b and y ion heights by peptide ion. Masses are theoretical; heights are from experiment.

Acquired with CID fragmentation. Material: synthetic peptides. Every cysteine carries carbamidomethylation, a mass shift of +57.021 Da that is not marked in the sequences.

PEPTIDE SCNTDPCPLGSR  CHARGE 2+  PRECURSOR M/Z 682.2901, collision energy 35
> mz 248.070 intensity 9 [b2]
> mz 262.151 intensity 2 [y2]
> mz 319.172 intensity 10 [y3]
> mz 362.113 intensity 2 [b3]
> mz 463.161 intensity 8 [b4]
> mz 529.309 intensity 23 [y5]
> mz 558.759 intensity 2 [y10^2+]
> mz 578.188 intensity 49 [b5]
> mz 638.774 intensity 2 [y11^2+]
> mz 675.240 intensity 1 [b6]
> mz 689.340 intensity 2 [y6]
> mz 786.393 intensity 100 [y7]
> mz 835.271 intensity 15 [b7]
> mz 901.420 intensity 22 [y8]
> mz 1002.467 intensity 9 [y9]
> mz 1045.408 intensity 11 [b9]
> mz 1102.429 intensity 2 [b10]
> mz 1116.510 intensity 15 [y10]
> mz 1189.461 intensity 2 [b11]

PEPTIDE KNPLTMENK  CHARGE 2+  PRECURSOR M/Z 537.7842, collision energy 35
> mz 227.145 intensity 2 [b4^2+]
> mz 243.145 intensity 11 [b2]
> mz 261.156 intensity 17 [y2]
> mz 311.647 intensity 3 [y5^2+]
> mz 390.198 intensity 2 [y3]
> mz 416.715 intensity 8 [y7^2+]
> mz 453.282 intensity 8 [b4]
> mz 464.731 intensity 6 [b8^2+]
> mz 473.737 intensity 14 [y8^2+]
> mz 521.239 intensity 16 [y4]
> mz 554.330 intensity 3 [b5]
> mz 622.286 intensity 11 [y5]
> mz 685.370 intensity 3 [b6]
> mz 735.371 intensity 5 [y6]
> mz 814.413 intensity 23 [b7]
> mz 832.423 intensity 100 [y7]
> mz 928.456 intensity 8 [b8]
> mz 946.466 intensity 62 [y8]

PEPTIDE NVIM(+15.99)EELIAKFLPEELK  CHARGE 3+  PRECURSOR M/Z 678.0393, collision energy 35
> mz 214.119 intensity 3 [b2]
> mz 327.203 intensity 2 [b3]
> mz 537.813 intensity 1 [y9^2+]
> mz 615.335 intensity 5 [y5]
> mz 650.897 intensity 2 [y11^2+]
> mz 715.419 intensity 1 [y12^2+]
> mz 779.940 intensity 5 [y13^2+]
> mz 853.458 intensity 21 [y14^2+]
> mz 875.487 intensity 2 [y7]
> mz 910.000 intensity 100 [y15^2+]

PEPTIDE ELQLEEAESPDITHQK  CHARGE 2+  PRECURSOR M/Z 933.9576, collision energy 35
> mz 275.171 intensity 2 [y2]
> mz 371.193 intensity 9 [b3]
> mz 412.230 intensity 8 [y3]
> mz 484.277 intensity 5 [b4]
> mz 513.278 intensity 18 [y4]
> mz 613.319 intensity 10 [b5]
> mz 626.362 intensity 21 [y5]
> mz 627.802 intensity 3 [y11^2+]
> mz 692.323 intensity 2 [y12^2+]
> mz 741.389 intensity 6 [y6]
> mz 742.362 intensity 11 [b6]
> mz 748.865 intensity 9 [y13^2+]
> mz 796.876 intensity 5 [b14^2+]
> mz 813.399 intensity 25 [b7]
> mz 838.442 intensity 84 [y7]
> mz 860.905 intensity 2 [b15^2+]
> mz 869.436 intensity 13 [y15^2+]
> mz 925.474 intensity 100 [y8]
> mz 942.441 intensity 6 [b8]
> mz 1029.474 intensity 20 [b9]
> mz 1054.516 intensity 39 [y9]
> mz 1125.553 intensity 50 [y10]
> mz 1126.526 intensity 20 [b10]
> mz 1241.553 intensity 3 [b11]
> mz 1254.596 intensity 41 [y11]
> mz 1354.637 intensity 10 [b12]
> mz 1383.639 intensity 25 [y12]
> mz 1455.685 intensity 4 [b13]
> mz 1496.723 intensity 14 [y13]
> mz 1592.744 intensity 13 [b14]
> mz 1720.802 intensity 3 [b15]

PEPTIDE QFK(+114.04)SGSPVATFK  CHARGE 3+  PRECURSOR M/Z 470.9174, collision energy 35
> mz 276.134 intensity 2 [b2]
> mz 294.181 intensity 4 [y2]
> mz 331.666 intensity 100 [b5^2+]
> mz 375.213 intensity 14 [y7^2+]
> mz 395.229 intensity 4 [y3]
> mz 403.724 intensity 1 [y8^2+]
> mz 423.709 intensity 1 [b7^2+]
> mz 466.266 intensity 2 [y4]
> mz 559.285 intensity 2 [b10^2+]
> mz 565.334 intensity 7 [y5]
> mz 568.309 intensity 5 [y10^2+]
> mz 641.843 intensity 2 [y11^2+]
> mz 662.387 intensity 45 [y6]
> mz 749.419 intensity 8 [y7]

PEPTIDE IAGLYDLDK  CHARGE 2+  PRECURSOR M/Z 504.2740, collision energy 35
> mz 185.128 intensity 18 [b2]
> mz 242.150 intensity 9 [b3]
> mz 327.161 intensity 12 [y5^2+]
> mz 355.234 intensity 8 [b4]
> mz 375.224 intensity 2 [y3]
> mz 412.213 intensity 1 [y7^2+]
> mz 447.732 intensity 2 [y8^2+]
> mz 490.251 intensity 6 [y4]
> mz 518.297 intensity 1 [b5]
> mz 633.324 intensity 2 [b6]
> mz 653.314 intensity 38 [y5]
> mz 766.398 intensity 4 [y6]
> mz 823.420 intensity 100 [y7]
> mz 861.435 intensity 2 [b8]
> mz 894.457 intensity 20 [y8]

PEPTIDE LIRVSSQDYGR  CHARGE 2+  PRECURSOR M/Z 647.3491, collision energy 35
> mz 383.277 intensity 5 [b3]
> mz 395.204 intensity 77 [y3]
> mz 482.345 intensity 1 [b4]
> mz 510.231 intensity 2 [y4]
> mz 534.265 intensity 3 [y9^2+]
> mz 569.377 intensity 2 [b5]
> mz 638.289 intensity 8 [y5]
> mz 656.409 intensity 2 [b6]
> mz 725.321 intensity 3 [y6]
> mz 784.468 intensity 3 [b7]
> mz 812.353 intensity 10 [y7]
> mz 899.495 intensity 100 [b8]
> mz 911.422 intensity 12 [y8]
> mz 1062.558 intensity 4 [b9]
> mz 1119.579 intensity 4 [b10]

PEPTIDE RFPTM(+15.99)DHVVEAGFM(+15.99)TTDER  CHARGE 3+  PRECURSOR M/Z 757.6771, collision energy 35
> mz 251.642 intensity 3 [b4^2+]
> mz 260.622 intensity 3 [y4^2+]
> mz 304.162 intensity 28 [y2]
> mz 311.146 intensity 7 [y5^2+]
> mz 325.160 intensity 5 [b5^2+]
> mz 382.673 intensity 8 [b6^2+]
> mz 384.663 intensity 8 [y6^2+]
> mz 401.230 intensity 12 [b3]
> mz 419.188 intensity 13 [y3]
> mz 451.203 intensity 42 [b7^2+]
> mz 458.197 intensity 8 [y7^2+]
> mz 486.708 intensity 35 [y8^2+]
> mz 500.737 intensity 67 [b8^2+]
> mz 502.277 intensity 7 [b4]
> mz 520.236 intensity 13 [y4]
> mz 522.227 intensity 10 [y9^2+]
> mz 550.271 intensity 68 [b9^2+]
> mz 586.748 intensity 12 [y10^2+]
> mz 614.793 intensity 73 [b10^2+]
> mz 621.284 intensity 23 [y5]
> mz 636.282 intensity 27 [y11^2+]
> mz 649.313 intensity 20 [b5]
> mz 650.311 intensity 100 [b11^2+]
> mz 678.822 intensity 57 [b12^2+]
> mz 685.816 intensity 20 [y12^2+]
> mz 764.340 intensity 15 [b6]
> mz 768.319 intensity 17 [y6]
> mz 811.859 intensity 18 [y14^2+]
> mz 825.874 intensity 13 [b14^2+]
> mz 876.398 intensity 13 [b15^2+]
> mz 885.377 intensity 12 [y15^2+]
> mz 901.398 intensity 30 [b7]
> mz 915.388 intensity 15 [y7]
> mz 926.921 intensity 10 [b16^2+]
> mz 972.409 intensity 62 [y8]
> mz 984.435 intensity 73 [b17^2+]
> mz 1000.467 intensity 25 [b8]
> mz 1043.446 intensity 38 [y9]
> mz 1048.956 intensity 3 [b18^2+]
> mz 1099.535 intensity 12 [b9]
> mz 1172.489 intensity 35 [y10]
> mz 1228.578 intensity 5 [b10]
> mz 1271.557 intensity 40 [y11]
> mz 1299.615 intensity 8 [b11]
> mz 1370.626 intensity 3 [y12]